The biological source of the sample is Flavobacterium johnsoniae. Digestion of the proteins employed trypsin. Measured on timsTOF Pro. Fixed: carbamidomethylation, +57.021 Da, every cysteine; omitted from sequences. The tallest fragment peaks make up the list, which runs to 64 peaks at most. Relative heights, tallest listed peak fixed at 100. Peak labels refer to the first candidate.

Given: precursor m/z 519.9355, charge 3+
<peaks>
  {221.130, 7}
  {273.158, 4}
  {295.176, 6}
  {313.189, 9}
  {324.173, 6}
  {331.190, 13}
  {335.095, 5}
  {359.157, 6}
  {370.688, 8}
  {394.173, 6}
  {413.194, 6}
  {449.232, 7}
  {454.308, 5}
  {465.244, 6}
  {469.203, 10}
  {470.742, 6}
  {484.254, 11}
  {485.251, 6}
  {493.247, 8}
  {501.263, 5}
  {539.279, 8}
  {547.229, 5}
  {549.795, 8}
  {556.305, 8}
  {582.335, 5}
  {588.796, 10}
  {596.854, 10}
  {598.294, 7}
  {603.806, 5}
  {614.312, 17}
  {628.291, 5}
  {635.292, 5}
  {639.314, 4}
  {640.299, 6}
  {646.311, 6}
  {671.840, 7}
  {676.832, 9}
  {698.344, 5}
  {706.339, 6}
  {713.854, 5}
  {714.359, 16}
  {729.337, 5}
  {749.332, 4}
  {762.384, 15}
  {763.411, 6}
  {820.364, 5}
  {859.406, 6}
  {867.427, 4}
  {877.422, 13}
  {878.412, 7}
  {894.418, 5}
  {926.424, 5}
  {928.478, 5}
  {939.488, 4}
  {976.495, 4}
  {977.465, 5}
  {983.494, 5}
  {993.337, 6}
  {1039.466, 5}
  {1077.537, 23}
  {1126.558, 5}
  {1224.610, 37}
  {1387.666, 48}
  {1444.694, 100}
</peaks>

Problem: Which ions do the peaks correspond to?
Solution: y13 1444.694, y12 1387.666, y11 1224.610, y10 1077.537, y8 877.422, y3-H2O 313.189, y10 2+ 539.279, y8-H2O 859.406, internal DKD 359.157, b13 2+ 706.339, y5-H2O 501.263, y13-H2O 2+ 713.854, y11-H2O 2+ 603.806, y9 976.495

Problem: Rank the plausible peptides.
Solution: LGYFTVDKDSTPSK (prob. 0.90)

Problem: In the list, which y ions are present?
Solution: y8, y9, y10, y11, y12 and y13.

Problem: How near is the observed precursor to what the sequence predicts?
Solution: The calculated m/z equals 519.9314; accordingly, the error equals +8.0 ppm.

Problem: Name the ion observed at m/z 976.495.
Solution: Ion: y9. m/z: 976.495. Corresponds to the last 9 residues (VDKDSTPSK), charge 1+.

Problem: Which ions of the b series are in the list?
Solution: b13.